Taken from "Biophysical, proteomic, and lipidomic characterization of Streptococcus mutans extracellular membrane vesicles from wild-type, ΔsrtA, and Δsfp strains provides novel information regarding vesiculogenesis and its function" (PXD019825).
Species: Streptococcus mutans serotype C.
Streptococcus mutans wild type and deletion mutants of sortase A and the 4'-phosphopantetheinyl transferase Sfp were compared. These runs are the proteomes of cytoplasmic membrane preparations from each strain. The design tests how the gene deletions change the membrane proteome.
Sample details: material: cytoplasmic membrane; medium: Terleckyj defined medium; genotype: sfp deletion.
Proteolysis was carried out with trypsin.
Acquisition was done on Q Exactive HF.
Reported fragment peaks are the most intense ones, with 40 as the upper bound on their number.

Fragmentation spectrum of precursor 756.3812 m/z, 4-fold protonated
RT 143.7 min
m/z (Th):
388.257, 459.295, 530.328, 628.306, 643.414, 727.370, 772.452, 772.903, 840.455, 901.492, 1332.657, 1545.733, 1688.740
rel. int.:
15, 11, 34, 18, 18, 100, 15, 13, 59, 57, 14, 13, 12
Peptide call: DRLDGAVLASDAFFPFADNVEEIAAAGIK
Certainty: probable
Elemental formula: C136H208N34O44 | Calculated mass: 3021.5084 Da | Intensity explained: 90% | Bonds covered: 10 of 28 | Protein match: Bifunctional purine biosynthesis protein PurH (purH, Q8DWK8) | Organism: Streptococcus mutans | Measured neutral mass: 3021.496 Da | Order not shown by the fragments: D1-A6, A9-F14, P15-V20, A26-K29
Ion assignments: 388.257 y4, 459.295 y5, 530.328 y6, 643.414 y7, 772.452 y8, 901.492 y9, 772.903 y15^2, 628.306 b6, 727.370 b7, 840.455 b8